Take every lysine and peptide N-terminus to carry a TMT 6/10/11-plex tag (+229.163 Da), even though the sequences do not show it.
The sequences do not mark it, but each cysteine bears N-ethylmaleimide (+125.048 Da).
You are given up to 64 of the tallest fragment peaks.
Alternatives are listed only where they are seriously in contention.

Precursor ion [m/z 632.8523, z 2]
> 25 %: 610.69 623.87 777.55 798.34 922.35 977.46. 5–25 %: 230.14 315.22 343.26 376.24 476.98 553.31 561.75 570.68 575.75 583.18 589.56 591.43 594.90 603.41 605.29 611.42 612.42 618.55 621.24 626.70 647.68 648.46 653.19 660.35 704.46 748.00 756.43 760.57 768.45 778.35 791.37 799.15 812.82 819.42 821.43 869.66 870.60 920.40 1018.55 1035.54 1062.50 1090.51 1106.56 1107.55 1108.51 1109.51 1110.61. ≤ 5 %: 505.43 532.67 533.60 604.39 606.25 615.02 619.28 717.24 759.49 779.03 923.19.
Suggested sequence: ITFCTGIR
Probability correct: 99%
Formula: C54[13C]4H94N13[15N]O15S
Precursor error: +4.1 ppm
Matched intensity: 24%
Bond coverage: 7 of 7
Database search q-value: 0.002
Protein: 26S proteasome non-ATPase regulatory subunit 4 (Psmd4, O35226)
Protein positions: 84-91
Neutral mass: 1263.690 Da
Order taken from the database: none
Peaks accounted for:
315.22  a1
343.26  b1
591.43  b3
623.87  p-H2O 2+
791.37  a4
819.42  b4
821.43  y6
920.40  b5
922.35  y7
923.19  y7 iso1
977.46  b6
1062.50  a7
1090.51  b7

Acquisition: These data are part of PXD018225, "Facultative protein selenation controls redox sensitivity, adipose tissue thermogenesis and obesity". The sample was prepared from Mus musculus. Digest: trypsin. The peptide ions were fragmented by CID; the mass spectrometer was LTQ Orbitrap Velos. Low-resolution MS/MS; allow 0.5 m/z on fragment masses.